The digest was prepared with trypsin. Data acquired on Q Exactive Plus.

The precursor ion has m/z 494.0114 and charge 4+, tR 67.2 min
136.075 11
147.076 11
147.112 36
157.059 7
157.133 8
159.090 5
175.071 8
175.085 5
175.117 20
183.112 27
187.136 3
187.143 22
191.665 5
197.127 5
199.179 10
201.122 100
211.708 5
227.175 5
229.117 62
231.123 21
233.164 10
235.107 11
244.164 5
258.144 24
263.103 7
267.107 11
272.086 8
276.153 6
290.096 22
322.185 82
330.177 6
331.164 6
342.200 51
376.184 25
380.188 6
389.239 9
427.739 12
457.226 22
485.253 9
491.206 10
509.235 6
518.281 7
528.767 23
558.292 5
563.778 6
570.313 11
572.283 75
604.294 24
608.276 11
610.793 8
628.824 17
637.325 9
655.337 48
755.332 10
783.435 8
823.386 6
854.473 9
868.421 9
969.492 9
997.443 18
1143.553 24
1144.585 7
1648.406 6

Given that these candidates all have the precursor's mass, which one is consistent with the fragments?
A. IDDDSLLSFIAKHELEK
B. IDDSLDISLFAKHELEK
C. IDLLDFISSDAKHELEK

The answer is C.

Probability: 99%
Peak assignments:
- y1+, 147.112
- y2+, 276.153
- y3+, 389.239
- y4+, 518.281
- y5+, 655.337
- y6+, 783.435
- y7+, 854.473
- y7++, 427.739
- y8+, 969.492
- y8++, 485.253
- y9++, 528.767
- y10+, 1143.553
- y10++, 572.283
- y11++, 628.824
- b2+, 229.117
- b3+, 342.200
- b5+, 570.313
- y2-H2O+, 258.144
- y5-H2O+, 637.325
- y10-NH3++, 563.778
- a2+, 201.122
- internal SS-CO, 147.076
- internal SS-H2O, 157.059
- internal SS, 175.071
- internal LL-CO, 199.179
- internal LL, 227.175
- internal DF-CO, 235.107
- internal DF, 263.103
- internal HE, 267.107
- internal SSD-H2O, 272.086
- internal SSD, 290.096
- internal LDF, 376.184
- internal HEL, 380.188
- internal DLLD, 457.226
- internal HELE, 509.235